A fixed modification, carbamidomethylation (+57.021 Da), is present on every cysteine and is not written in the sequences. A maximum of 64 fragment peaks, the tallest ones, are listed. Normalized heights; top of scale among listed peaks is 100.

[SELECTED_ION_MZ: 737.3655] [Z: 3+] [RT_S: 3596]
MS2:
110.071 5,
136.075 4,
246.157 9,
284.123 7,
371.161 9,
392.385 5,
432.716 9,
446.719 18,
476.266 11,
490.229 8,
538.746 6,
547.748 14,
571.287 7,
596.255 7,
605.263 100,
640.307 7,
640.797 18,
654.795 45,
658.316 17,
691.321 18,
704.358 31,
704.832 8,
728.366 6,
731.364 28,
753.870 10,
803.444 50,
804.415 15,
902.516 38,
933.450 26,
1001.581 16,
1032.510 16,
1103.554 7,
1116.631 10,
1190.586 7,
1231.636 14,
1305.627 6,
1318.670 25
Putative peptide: RPTSESPHSDDVVVVEGMLR, 99%
Precursor error: -2.3 ppm
Taxon: Toxoplasma gondii
Precursor neutral mass: 2209.075 Da
Order not fixed by the main ion series: R1-E5, V15-E16, G17-R20
Assignments:
110.071  Imm-H
446.719  b8^2+
476.266  y4
490.229  b9^2+
538.746  b10-18^2+
547.748  b10^2+
571.287  b5
596.255  b11-18^2+
605.263  b11^2+
640.307  b6-18
654.795  b12^2+
658.316  b6
728.366  y13^2+
731.364  precursor-18^3+
753.870  b14^2+
803.444  y7
902.516  y8
1001.581  y9
1231.636  y11
1318.670  y12

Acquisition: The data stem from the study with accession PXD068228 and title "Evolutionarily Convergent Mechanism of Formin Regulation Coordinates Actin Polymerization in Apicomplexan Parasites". This one is from Toxoplasma gondii ME49. Protein digestion was performed with trypsin. Acquired on Orbitrap Eclipse.